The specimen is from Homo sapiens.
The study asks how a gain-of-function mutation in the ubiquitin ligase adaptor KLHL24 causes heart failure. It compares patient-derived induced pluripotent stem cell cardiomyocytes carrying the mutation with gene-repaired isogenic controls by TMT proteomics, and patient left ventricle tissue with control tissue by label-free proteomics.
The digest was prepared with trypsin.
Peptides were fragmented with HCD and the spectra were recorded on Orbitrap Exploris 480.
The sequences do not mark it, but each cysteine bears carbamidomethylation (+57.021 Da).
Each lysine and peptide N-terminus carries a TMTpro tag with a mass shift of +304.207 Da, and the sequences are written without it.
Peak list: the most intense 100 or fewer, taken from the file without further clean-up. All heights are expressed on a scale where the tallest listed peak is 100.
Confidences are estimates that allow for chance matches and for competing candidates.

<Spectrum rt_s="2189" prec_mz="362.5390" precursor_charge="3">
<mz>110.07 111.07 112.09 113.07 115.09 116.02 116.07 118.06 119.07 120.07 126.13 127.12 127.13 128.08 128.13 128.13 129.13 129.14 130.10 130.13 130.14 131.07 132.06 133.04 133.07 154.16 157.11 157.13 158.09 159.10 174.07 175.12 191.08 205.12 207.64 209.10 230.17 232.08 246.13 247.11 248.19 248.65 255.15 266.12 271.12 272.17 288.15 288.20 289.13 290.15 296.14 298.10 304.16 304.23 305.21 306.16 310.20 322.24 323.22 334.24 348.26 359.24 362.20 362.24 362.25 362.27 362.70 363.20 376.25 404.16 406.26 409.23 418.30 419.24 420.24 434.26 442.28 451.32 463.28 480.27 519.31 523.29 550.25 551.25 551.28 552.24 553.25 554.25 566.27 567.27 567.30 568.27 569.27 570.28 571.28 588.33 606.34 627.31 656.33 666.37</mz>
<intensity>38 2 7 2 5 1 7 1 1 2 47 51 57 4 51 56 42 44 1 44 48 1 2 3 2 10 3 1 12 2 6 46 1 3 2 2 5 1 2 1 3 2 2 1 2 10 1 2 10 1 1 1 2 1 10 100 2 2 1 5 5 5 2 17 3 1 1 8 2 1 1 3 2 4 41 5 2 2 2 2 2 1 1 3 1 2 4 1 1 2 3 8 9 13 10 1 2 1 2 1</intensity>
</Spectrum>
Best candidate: DVSAHPR
Conf.: confident
Molecular formula: C40[13C]7H77N13[15N]2O14; Theoretical neutral mass: 1084.5950 Da; Error: +0.2 ppm; Explained intensity: 66%; Bond coverage: 6 of 6; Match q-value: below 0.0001
What each peak is:
110.07,H immonium
111.07,H immonium+i
112.09,R-NH3 immonium
126.13,reporter
127.12,reporter
127.13,reporter
128.13,reporter
128.13,reporter
129.13,reporter
129.14,reporter
130.13,reporter
130.14,reporter
157.11,y1-H2O
158.09,y1-NH3
175.12,y1
205.12,y3²⁺
255.15,y2-NH3
272.17,y2
296.14,int. SAH
305.21,cleaved tag
409.23,y3
420.24,b1
480.27,y4
519.31,b2
567.30,y5
588.33,b3-H2O
606.34,b3
666.37,y6